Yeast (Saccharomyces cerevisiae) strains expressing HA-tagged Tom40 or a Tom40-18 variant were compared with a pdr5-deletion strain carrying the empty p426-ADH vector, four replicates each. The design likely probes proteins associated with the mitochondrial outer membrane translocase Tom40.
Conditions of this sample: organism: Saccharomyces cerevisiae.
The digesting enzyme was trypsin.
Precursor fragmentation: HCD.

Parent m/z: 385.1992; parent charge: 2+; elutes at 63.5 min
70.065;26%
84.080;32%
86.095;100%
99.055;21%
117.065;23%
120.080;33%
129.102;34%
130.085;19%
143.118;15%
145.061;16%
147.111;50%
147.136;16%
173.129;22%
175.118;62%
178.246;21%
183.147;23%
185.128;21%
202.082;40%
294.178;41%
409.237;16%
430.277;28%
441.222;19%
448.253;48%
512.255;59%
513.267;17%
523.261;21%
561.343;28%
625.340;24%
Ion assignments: 147.111 [y(1)], 294.178 [y(2)], 441.222 [y(3)], 512.255 [y(4)], 625.340 [y(5)], 145.061 [b(2)], 129.102 [y(1)-18], 130.085 [y(1)-17], 448.253 [y(4)-64], 561.343 [y(5)-64], 117.065 [a(2)], 185.128 [int(LA)], 84.080 [imm. K-17], 86.095 [imm. L/I], 120.080 [imm. F]
Shortlist: {"GSLAM[Oxidation]FK": "confident"}
PTMs: oxidation on M5
Formula: C34H56N8O10S
Precursor error: -0.2 ppm
Explained intensity: 63%
Cleavages seen: 5 of 6
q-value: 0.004
Stretches of unproven order: G1-S2